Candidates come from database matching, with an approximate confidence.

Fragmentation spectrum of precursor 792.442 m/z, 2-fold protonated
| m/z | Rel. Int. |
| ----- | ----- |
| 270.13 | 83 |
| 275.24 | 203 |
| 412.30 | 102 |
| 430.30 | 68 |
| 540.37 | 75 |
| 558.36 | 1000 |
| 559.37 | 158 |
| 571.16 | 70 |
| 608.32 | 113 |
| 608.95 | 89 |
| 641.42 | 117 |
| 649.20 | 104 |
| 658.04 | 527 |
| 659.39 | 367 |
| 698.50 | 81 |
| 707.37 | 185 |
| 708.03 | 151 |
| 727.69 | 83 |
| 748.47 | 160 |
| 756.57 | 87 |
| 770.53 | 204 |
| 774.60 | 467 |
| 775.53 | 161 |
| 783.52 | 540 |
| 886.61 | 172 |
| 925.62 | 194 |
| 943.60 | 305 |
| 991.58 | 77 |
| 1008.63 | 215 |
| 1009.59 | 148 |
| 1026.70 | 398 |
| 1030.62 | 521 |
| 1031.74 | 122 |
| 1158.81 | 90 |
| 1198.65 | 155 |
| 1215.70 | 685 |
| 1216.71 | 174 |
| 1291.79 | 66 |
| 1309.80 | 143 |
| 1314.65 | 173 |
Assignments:
ion	m/z
y5	558.36
y12	1215.70
p-H2O(2+)	783.52
y13(2+)	658.04
y10	1030.62
b11	1026.70
y6	659.39
y9	943.60
b11-H2O	1008.63
y2	275.24
b10	925.62
y14(2+)	707.37
y12 13C	1216.71
y13	1314.65
y8	886.61
y5 13C	559.37
y12-NH3	1198.65
b14	1309.80
y10 13C	1031.74
b7	641.42
y12(2+)	608.32
y11	1158.81
b3	270.13
b8	698.50
y5-H2O	540.37
y11-H2O(2+)	571.16
b14-H2O	1291.79
Suggested sequence: VAVVGQSGNLTPADKK (secure, 99%)
Modified residues: none; Chemical formula: C68H118N20O23; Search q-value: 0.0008; From protein: Pyrimidine-nucleoside phosphorylase (pdp, Q99SC3); Precursor neutral mass: 1582.869 Da

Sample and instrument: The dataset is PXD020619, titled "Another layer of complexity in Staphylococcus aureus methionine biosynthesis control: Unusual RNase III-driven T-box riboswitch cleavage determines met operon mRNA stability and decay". Organism: Staphylococcus aureus subsp. aureus str. Newman. Recorded for this sample: strain: Newman; material: cells; medium: chemically defined medium without methionine; treatment: methionine addition after methionine deprivation; dose: 10 mM methionine. Proteins were digested with trypsin. Fragment masses are of low resolution, good to about 0.5 m/z.